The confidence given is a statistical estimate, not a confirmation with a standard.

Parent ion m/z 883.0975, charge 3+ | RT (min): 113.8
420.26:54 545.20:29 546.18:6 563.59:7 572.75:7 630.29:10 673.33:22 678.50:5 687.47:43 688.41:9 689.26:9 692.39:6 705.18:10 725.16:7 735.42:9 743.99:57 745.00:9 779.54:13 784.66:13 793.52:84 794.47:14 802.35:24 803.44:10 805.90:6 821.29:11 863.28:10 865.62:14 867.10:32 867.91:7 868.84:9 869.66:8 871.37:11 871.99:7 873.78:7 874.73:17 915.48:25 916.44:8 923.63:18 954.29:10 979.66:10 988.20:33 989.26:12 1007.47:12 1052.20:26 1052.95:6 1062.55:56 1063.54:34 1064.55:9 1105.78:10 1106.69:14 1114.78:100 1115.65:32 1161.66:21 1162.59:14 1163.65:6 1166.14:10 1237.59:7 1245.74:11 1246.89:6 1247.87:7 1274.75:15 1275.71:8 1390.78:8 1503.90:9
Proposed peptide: [+304.2071]-DPGMSQSHNDLVFLEQPEGSR
P(correct): 99%
Could also be: none close
PTMs: a TMTpro tag on the N-terminus
Bond coverage: 11 of 20
Source protein: C2 domain-containing protein 2 (C2CD2, Q9Y426)
Species: Homo sapiens
Precursor neutral mass: 2646.271 Da
Stretches of unproven order: P2-S7, P17-R21
Assigned peaks:
420.26 54 b1+
545.20 29 y5+
546.18 6 y5+ M+1
563.59 7 ?
572.75 7 ?
630.29 10 b9++
673.33 22 y6+
678.50 5 b10-H2O++
687.47 43 b10++
688.41 9 ?
689.26 9 ?
692.39 6 ?
705.18 10 ?
725.16 7 ?
735.42 9 ?
743.99 57 b11++
745.00 9 ?
779.54 13 ?
784.66 13 ?
793.52 84 b12++
794.47 14 ?
802.35 24 y7+
803.44 10 y7+ M+1
805.90 6 ?
821.29 11 y14++
863.28 10 ?
865.62 14 ?
867.10 32 b13++
867.91 7 ?
868.84 9 ?
869.66 8 ?
871.37 11 ?
871.99 7 ?
873.78 7 ?
874.73 17 ?
915.48 25 y8+
916.44 8 y8+ M+1
923.63 18 b14++
954.29 10 ?
979.66 10 ?
988.20 33 b15++
989.26 12 ?
1007.47 12 b7+
1052.20 26 b16++
1052.95 6 ?
1062.55 56 y9+
1063.54 34 y9+ M+1
1064.55 9 ?
1105.78 10 ?
1106.69 14 ?
1114.78 100 y20++
1115.65 32 ?
1161.66 21 y10+
1162.59 14 y10+ M+1
1163.65 6 ?
1166.14 10 ?
1237.59 7 ?
1245.74 11 ?
1246.89 6 ?
1247.87 7 ?
1274.75 15 y11+
1275.71 8 y11+ M+1
1390.78 8 ?
1503.90 9 y13+

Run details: organism=Homo sapiens. Recorded for this sample: strain: HEK293A; material: cells; extract: streptavidin pulldown of biotinylated proteins; multiplexed conditions: Galphaq(Q209L)-TurboID, Galphaq(wild type)-TurboID, TurboID-CaaX control. The protease used was trypsin. The measurements used Orbitrap Fusion as the mass spectrometer and CID for fragmentation. Fragment tolerance: 0.5 m/z.